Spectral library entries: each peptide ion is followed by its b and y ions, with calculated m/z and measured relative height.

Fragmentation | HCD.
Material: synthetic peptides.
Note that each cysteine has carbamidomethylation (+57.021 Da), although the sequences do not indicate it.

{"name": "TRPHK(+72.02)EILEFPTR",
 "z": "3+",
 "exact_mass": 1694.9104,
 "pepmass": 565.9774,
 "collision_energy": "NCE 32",
 "msms": [[175.119, 437, "y1"], [187.113, 93, "y3^2+"], [246.638, 63, "b4^2+"], [260.648, 39, "y4^2+"], [346.696, 234, "b5^2+"], [373.219, 349, "y3"], [381.711, 9, "y6^2+"], [411.217, 1000, "b6^2+"], [467.759, 363, "b7^2+"], [492.268, 246, "b4"], [520.288, 480, "y4"], [524.301, 129, "b8^2+"], [588.822, 129, "b9^2+"], [602.832, 6, "y9^2+"], [649.330, 558, "y5"], [662.356, 20, "b10^2+"], [671.362, 76, "y10^2+"], [719.888, 78, "y11^2+"], [762.414, 562, "y6"], [821.426, 167, "b6"], [875.499, 124, "y7"], [934.510, 50, "b7"], [1004.541, 101, "y8"], [1047.595, 4, "b8"], [1176.637, 28, "b9"], [1204.657, 37, "y9"]]}

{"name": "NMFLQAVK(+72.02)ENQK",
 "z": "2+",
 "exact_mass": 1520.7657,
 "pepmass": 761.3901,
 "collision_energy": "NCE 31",
 "msms": [[147.113, 196, "y1"], [246.091, 877, "b2"], [275.171, 73, "y2"], [393.159, 1000, "b3"], [409.224, 11, "y6^2+"], [444.743, 20, "y7^2+"], [506.243, 103, "b4"], [518.257, 259, "y4"], [565.314, 34, "y9^2+"], [624.308, 35, "b10^2+"], [634.302, 33, "b5"], [638.848, 14, "y10^2+"], [688.337, 62, "b11^2+"], [704.369, 17, "y11^2+"], [705.339, 106, "b6"], [718.373, 625, "y5"], [804.407, 24, "b7"], [817.441, 372, "y6"], [888.479, 653, "y7"], [1016.537, 315, "y8"], [1129.621, 354, "y9"], [1276.690, 277, "y10"]]}

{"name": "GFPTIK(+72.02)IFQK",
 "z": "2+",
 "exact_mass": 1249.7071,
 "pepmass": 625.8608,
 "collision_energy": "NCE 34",
 "msms": [[147.113, 354, "y1"], [205.097, 172, "b2"], [275.171, 203, "y2"], [302.150, 24, "b3"], [368.224, 28, "y5^2+"], [403.198, 28, "b4"], [422.240, 587, "y3"], [424.766, 54, "y6^2+"], [475.289, 22, "y7^2+"], [523.816, 989, "y8^2+"], [535.324, 422, "y4"], [735.440, 834, "y5"], [848.524, 893, "y6"], [949.572, 1000, "y7"], [1046.625, 591, "y8"]]}

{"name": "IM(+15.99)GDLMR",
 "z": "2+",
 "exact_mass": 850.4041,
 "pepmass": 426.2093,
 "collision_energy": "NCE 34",
 "msms": [[175.119, 905, "y1"], [261.127, 38, "b2"], [306.159, 115, "y2"], [419.243, 579, "y3"], [433.175, 41, "b4"], [534.270, 98, "y4"], [591.292, 1000, "y5"], [738.327, 555, "y6"]]}

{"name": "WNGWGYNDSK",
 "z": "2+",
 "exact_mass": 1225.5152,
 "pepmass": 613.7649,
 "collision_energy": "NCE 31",
 "msms": [[147.113, 901, "y1"], [234.145, 494, "y2"], [301.130, 328, "b2"], [349.172, 169, "y3"], [358.151, 331, "b3"], [435.193, 5, "y7^2+"], [463.215, 357, "y4"], [463.704, 13, "y8^2+"], [601.252, 14, "b5"], [626.278, 152, "y5"], [683.299, 1000, "y6"], [764.315, 16, "b6"], [869.379, 223, "y7"], [878.358, 32, "b7"], [926.400, 713, "y8"], [993.385, 5, "b8"], [1040.443, 516, "y9"], [1080.417, 34, "b9"]]}

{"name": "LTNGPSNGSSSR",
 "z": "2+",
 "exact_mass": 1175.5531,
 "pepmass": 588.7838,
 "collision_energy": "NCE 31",
 "msms": [[175.119, 91, "y1"], [215.139, 487, "b2"], [262.151, 63, "y2"], [329.182, 28, "b3"], [349.183, 145, "y3"], [386.203, 105, "b4"], [396.186, 556, "y8^2+"], [424.696, 261, "y9^2+"], [436.215, 191, "y4"], [481.718, 183, "y10^2+"], [483.256, 20, "b5"], [493.237, 674, "y5"], [532.242, 96, "y11^2+"], [570.288, 45, "b6"], [607.279, 255, "y6"], [684.331, 12, "b7"], [694.311, 247, "y7"], [791.364, 962, "y8"], [848.386, 1000, "y9"], [962.429, 978, "y10"], [1002.449, 21, "b11"], [1063.476, 193, "y11"]]}